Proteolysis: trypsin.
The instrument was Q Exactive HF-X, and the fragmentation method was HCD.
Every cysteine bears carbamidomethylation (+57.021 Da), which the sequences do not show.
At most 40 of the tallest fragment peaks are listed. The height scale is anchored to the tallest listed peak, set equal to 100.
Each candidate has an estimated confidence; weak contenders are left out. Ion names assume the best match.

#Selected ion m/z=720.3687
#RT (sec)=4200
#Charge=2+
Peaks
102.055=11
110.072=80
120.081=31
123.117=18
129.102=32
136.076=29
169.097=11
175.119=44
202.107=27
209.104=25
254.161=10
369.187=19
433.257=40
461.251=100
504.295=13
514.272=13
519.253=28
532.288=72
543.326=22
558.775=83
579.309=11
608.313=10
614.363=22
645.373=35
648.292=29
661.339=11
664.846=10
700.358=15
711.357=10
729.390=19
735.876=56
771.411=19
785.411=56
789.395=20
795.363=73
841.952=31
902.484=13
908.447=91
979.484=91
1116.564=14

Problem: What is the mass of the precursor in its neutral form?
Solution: The value is 1438.723 Da, the product of (m/z − 1.00728) and 2.

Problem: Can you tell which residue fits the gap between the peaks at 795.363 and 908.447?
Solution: Measured gap 113.084 versus residue mass 113.084: a match to leucine or isoleucine (L/I).

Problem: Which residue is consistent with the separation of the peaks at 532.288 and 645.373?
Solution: The separation is 113.085, consistent with leucine or isoleucine (L/I) at residue mass 113.084.

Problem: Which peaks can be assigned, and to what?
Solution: 175.12: y1; 519.25: y5; 648.29: y6; 795.36: y7; 908.45: y8; 979.48: y9; 558.78: y10^2; 608.31: y11^2; 664.85: y12^2; 461.25: b4; 532.29: b5; 645.37: b6; 514.27: b5-H2O; 433.26: a4; 504.30: a5; 711.36: p-H2O^2; 209.10: internal HA; 102.06: immonium E; 110.07: immonium H; 120.08: immonium F

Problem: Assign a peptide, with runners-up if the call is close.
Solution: {"[-17.0265]-QLVHALFESGAER": 0.99}
Further peaks fit a co-eluting peptide: RPDGSLIRFDGNAAVLLNNQDAPIGTR (4+), giving 254.16: b2; 369.19: b3; 543.33: y5; 614.36: y6; 729.39: y7